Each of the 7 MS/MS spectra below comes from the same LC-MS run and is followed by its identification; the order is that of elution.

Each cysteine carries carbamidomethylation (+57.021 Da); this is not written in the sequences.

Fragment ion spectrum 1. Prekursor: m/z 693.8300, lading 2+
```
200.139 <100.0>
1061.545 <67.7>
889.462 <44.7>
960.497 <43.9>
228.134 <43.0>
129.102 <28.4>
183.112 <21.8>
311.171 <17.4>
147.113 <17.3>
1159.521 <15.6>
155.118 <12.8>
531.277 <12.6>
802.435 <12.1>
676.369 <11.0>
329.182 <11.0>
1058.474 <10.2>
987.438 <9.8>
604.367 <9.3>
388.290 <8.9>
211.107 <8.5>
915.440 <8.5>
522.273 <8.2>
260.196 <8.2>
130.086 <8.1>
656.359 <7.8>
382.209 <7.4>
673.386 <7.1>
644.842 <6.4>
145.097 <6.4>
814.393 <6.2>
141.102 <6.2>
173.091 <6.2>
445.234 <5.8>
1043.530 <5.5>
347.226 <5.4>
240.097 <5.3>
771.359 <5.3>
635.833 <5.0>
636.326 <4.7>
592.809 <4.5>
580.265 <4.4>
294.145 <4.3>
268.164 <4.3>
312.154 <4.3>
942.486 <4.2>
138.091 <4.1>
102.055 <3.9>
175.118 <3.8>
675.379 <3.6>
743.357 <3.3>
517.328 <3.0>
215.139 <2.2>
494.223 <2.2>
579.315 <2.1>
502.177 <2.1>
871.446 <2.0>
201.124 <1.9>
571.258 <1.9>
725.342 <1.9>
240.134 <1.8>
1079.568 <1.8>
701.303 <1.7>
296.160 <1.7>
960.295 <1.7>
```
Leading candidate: NLTASES[Phospho]SEKIK 0.95
Modifications: phosphorylation on S7
Monoisotopic mass: 1385.6439 Da
Precursor mass error: +1.1 ppm
Matched intensity: 77%
Taxon: Mytilus edulis
Peak labels:
m/z 102.055: Imm-E
m/z 129.102: y1-H2O
m/z 130.086: y1-NH3
m/z 145.097: internal TA-CO
m/z 147.113: y1
m/z 173.091: internal TA
m/z 200.139: a2
m/z 211.107: b2-NH3
m/z 215.139: internal LT
m/z 228.134: b2
m/z 260.196: y2
m/z 311.171: b3-H2O
m/z 312.154: b3-NH3
m/z 329.182: b3
m/z 382.209: b4-H2O
m/z 388.290: y3
m/z 445.234: y8-H3PO4^2
m/z 494.223: y8^2
m/z 517.328: y4
m/z 531.277: y10-H3PO4^2
m/z 571.258: y10-H2O^2
m/z 580.265: y10^2
m/z 604.367: y5
m/z 644.842: p-H3PO4^2
m/z 673.386: y6-H3PO4
m/z 771.359: y6
m/z 802.435: y7-H3PO4
m/z 889.462: y8-H3PO4
m/z 960.497: y9-H3PO4
m/z 987.438: y8
m/z 1058.474: y9
m/z 1061.545: y10-H3PO4
m/z 1159.521: y10

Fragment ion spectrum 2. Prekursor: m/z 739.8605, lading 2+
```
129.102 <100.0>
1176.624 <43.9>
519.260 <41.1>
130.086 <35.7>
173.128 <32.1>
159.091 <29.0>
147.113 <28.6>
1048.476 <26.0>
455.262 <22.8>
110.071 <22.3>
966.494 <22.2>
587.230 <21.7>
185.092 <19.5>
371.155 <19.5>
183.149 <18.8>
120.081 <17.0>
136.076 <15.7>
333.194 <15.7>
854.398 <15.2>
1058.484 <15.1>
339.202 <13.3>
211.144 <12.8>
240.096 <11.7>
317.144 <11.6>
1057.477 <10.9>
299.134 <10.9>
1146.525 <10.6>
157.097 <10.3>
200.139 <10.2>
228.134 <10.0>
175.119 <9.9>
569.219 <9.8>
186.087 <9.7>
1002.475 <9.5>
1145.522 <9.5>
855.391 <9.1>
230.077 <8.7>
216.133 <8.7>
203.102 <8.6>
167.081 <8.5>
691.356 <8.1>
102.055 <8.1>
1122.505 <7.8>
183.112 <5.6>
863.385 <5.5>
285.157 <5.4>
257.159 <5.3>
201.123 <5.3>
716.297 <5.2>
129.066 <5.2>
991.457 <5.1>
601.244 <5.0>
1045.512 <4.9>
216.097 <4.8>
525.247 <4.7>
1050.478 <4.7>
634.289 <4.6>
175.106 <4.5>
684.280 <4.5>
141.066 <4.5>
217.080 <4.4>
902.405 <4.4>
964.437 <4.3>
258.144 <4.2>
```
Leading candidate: TTNIGHSFSEAWK as its M+1 isotope 0.99
Modifications: none
Monoisotopic mass: 1476.6997 Da
Matched intensity: 46%
Taxon: Mytilus edulis
Peak labels:
m/z 102.055: Imm-E
m/z 110.071: Imm-H
m/z 120.081: Imm-F
m/z 129.102: y1-H2O
m/z 130.086: y1-NH3
m/z 147.113: y1
m/z 159.091: Imm-W
m/z 175.106: a2
m/z 185.092: b2-H2O
m/z 203.102: b2
m/z 285.157: internal NIG
m/z 299.134: b3-H2O
m/z 317.144: b3
m/z 333.194: y2
m/z 854.398: y7
m/z 991.457: y8
m/z 1048.476: y9
m/z 1057.477: b10-NH3
m/z 1058.484: b10-NH3 13C
m/z 1145.522: b11
m/z 1146.525: b11 13C

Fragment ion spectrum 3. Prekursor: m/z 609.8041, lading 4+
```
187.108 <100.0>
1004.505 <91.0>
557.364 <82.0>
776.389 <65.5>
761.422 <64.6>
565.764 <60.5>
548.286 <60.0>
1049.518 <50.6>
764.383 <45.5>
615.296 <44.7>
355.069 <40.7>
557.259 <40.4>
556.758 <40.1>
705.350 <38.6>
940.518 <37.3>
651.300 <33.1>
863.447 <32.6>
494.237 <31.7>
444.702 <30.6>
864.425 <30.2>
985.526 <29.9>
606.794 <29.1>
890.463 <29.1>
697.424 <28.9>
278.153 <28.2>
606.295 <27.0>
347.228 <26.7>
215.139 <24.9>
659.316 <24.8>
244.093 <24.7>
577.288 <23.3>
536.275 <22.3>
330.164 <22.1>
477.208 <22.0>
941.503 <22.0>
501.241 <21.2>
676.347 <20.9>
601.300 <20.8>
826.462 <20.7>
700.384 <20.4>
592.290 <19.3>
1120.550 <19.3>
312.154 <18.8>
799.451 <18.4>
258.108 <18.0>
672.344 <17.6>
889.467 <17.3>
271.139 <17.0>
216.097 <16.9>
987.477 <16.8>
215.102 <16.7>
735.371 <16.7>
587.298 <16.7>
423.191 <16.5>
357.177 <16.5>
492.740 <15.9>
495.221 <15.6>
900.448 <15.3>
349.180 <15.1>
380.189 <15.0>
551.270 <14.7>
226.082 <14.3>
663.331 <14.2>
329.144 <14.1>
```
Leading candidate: ELHDLAGQHEVIAENTQGNVMK as its M+3 isotope 0.90
Modifications: none
Monoisotopic mass: 2432.1754 Da
Matched intensity: 35%
Taxon: Mytilus edulis
Peak labels:
m/z 215.139: a2
m/z 271.139: internal GNV
m/z 278.153: y2
m/z 330.164: y6-NH3^2
m/z 357.177: internal DLAG
m/z 380.189: b3
m/z 477.208: b4-H2O
m/z 494.237: internal QHEV
m/z 495.221: b4
m/z 501.241: b9^2
m/z 548.286: y5
m/z 556.758: b10-H2O^2
m/z 557.259: b10-NH3^2
m/z 565.764: b10^2
m/z 606.295: b11-H2O^2
m/z 606.794: b11-NH3^2
m/z 615.296: b11^2
m/z 659.316: y6-NH3
m/z 663.331: b12-NH3^2
m/z 676.347: y6
m/z 776.389: y14-H2O^2
m/z 864.425: b8

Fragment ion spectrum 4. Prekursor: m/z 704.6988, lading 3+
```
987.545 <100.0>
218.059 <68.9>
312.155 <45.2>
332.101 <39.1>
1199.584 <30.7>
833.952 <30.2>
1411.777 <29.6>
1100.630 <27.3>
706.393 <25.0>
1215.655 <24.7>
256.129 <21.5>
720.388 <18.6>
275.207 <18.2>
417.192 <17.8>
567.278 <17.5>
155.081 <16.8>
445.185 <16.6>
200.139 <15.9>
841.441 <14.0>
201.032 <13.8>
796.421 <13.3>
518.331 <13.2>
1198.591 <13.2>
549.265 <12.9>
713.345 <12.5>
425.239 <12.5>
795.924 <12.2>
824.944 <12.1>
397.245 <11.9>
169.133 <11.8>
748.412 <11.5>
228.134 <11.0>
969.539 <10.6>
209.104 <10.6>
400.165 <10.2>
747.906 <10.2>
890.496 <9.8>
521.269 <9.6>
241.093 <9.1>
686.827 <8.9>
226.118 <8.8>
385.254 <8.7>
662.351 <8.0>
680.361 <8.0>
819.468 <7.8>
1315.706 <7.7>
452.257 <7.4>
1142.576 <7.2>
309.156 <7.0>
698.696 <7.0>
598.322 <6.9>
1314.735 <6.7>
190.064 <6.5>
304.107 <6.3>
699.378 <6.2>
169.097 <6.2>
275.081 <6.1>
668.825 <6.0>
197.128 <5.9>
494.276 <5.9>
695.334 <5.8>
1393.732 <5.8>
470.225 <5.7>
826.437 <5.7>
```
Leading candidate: GCNLPGTPVDLPAVSDKDKK as its M+1 isotope 0.99
Modifications: only the fixed ones
Monoisotopic mass: 2110.0729 Da
Matched intensity: 70%
Taxon: Mytilus edulis
Peak labels:
m/z 155.081: internal PG
m/z 169.097: internal PA
m/z 169.133: internal PV-CO
m/z 190.064: a2
m/z 197.128: internal PV
m/z 200.139: internal NL-CO
m/z 218.059: b2
m/z 228.134: internal NL
m/z 256.129: internal PGT
m/z 275.081: internal CN
m/z 275.207: y2
m/z 304.107: a3
m/z 312.155: internal PVD
m/z 332.101: b3
m/z 417.192: a4
m/z 425.239: internal PVDL
m/z 445.185: b4
m/z 470.225: internal PAVSD
m/z 494.276: y9^2
m/z 518.331: y4
m/z 567.278: internal PGTPVD
m/z 598.322: internal PAVSDK
m/z 706.393: y13^2
m/z 720.388: y6
m/z 747.906: y14-H2O^2
m/z 748.412: y14-H2O^2 13C
m/z 824.944: y16-H2O^2
m/z 833.952: y16^2
m/z 890.496: y8
m/z 969.539: y9-H2O
m/z 987.545: y9
m/z 1100.630: y10
m/z 1215.655: y11
m/z 1314.735: y12
m/z 1411.777: y13

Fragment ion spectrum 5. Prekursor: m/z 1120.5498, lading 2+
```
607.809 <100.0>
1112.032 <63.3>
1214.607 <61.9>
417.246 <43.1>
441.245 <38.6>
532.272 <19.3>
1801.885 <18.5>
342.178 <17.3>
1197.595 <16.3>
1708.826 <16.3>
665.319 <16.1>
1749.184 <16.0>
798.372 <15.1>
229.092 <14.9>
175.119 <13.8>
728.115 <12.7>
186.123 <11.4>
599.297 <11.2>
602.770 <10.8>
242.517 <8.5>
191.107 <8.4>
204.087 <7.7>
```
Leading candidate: NNIVIQNDN[Deamidated]NRLSPDDIER 0.90
Modifications: deamidation on N9
Monoisotopic mass: 2239.0829 Da
Precursor mass error: +1.0 ppm
Matched intensity: 80%
Taxon: Mytilus edulis
Peak labels:
m/z 175.119: y1
m/z 229.092: b2
m/z 342.178: b3
m/z 417.246: y3
m/z 441.245: b4
m/z 532.272: y4
m/z 599.297: y10-NH3^2
m/z 607.809: y10^2
m/z 665.319: y11^2
m/z 1112.032: p-NH3^2
m/z 1197.595: y10-NH3
m/z 1214.607: y10
m/z 1708.826: b15

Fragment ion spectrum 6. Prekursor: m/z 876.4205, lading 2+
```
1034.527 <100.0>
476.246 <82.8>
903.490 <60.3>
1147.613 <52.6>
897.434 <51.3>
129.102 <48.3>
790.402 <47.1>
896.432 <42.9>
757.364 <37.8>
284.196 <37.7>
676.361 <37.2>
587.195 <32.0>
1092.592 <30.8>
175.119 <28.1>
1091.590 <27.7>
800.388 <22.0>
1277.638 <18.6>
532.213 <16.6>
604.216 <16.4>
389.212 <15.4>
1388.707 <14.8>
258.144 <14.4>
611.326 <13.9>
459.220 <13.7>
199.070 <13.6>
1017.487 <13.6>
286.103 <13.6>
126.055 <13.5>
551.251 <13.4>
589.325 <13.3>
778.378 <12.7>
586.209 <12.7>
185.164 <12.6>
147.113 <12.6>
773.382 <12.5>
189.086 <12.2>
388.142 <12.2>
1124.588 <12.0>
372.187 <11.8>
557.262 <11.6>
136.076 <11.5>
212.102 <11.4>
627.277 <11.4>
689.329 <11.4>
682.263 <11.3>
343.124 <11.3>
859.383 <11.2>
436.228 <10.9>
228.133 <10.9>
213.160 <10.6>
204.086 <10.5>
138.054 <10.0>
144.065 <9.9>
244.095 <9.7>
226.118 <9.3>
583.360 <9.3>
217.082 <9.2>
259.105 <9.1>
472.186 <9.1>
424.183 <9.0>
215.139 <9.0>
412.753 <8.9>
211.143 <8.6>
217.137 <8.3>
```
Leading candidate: DTSGNEIMINSISNQK as its M+1 isotope 0.99
Modifications: none
Monoisotopic mass: 1749.8203 Da
Matched intensity: 51%
Taxon: Mytilus edulis
Peak labels:
m/z 129.102: y1-H2O
m/z 147.113: y1
m/z 189.086: a2
m/z 199.070: b2-H2O
m/z 217.082: b2
m/z 228.133: internal IN
m/z 244.095: internal NE
m/z 258.144: y2-NH3
m/z 259.105: internal SGN
m/z 286.103: b3-H2O
m/z 343.124: b4-H2O
m/z 372.187: y3-NH3
m/z 389.212: y3
m/z 459.220: y4-NH3
m/z 476.246: y4
m/z 586.209: b6-H2O
m/z 587.195: b6-NH3
m/z 589.325: y5
m/z 604.216: b6
m/z 676.361: y6
m/z 773.382: y7-NH3
m/z 790.402: y7
m/z 903.490: y8
m/z 1034.527: y9
m/z 1147.613: y10

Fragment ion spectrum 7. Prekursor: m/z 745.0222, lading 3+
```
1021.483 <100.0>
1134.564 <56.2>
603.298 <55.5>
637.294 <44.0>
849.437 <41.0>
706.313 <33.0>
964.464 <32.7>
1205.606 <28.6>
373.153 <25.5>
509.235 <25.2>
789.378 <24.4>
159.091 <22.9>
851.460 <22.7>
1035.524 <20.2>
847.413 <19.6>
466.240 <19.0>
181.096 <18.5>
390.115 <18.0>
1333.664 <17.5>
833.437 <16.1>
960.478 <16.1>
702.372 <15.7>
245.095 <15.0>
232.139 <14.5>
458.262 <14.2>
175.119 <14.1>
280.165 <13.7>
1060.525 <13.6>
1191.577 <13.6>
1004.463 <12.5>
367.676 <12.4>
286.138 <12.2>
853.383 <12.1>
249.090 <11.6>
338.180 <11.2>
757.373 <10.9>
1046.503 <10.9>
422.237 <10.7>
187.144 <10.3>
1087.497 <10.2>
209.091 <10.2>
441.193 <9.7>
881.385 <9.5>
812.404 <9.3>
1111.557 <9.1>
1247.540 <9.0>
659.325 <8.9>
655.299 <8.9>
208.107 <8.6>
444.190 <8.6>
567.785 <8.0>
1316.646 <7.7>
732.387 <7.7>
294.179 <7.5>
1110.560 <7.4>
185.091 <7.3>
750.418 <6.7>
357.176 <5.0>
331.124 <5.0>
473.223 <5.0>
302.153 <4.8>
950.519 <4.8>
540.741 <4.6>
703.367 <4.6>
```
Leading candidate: QPVSDQPM[Oxidation]QALGDFVHQYR as its M+1 isotope 0.98
Modifications: oxidation on M8
Monoisotopic mass: 2231.0430 Da
Matched intensity: 58%
Peak labels:
m/z 175.119: y1
m/z 208.107: b2-H2O
m/z 209.091: b2-NH3
m/z 245.095: internal PM[Oxidation]
m/z 286.138: internal LGD
m/z 302.153: y4^2
m/z 331.124: internal SDQ
m/z 338.180: y2
m/z 357.176: internal ALGD
m/z 373.153: internal QPM[Oxidation]
m/z 444.190: internal PM[Oxidation]QA
m/z 466.240: y3
m/z 509.235: b5-H2O
m/z 567.785: y9^2
m/z 603.298: y4
m/z 637.294: b6-H2O
m/z 655.299: b6
m/z 702.372: y5
m/z 789.378: y13^2
m/z 849.437: y6
m/z 881.385: b8-H2O
m/z 964.464: y7
m/z 1004.463: y8-NH3
m/z 1021.483: y8
m/z 1134.564: y9
m/z 1205.606: y10
m/z 1316.646: y11-NH3
m/z 1333.664: y11

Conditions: The sample was prepared from Mytilus edulis. Sample conditions: material: digestive gland mitochondria; extract: phosphoprotein enrichment; treatment: hypoxia-reoxygenation (10 min anoxia, 15 min reoxygenation). Enzyme used for proteolysis: trypsin. The instrument used was Q Exactive.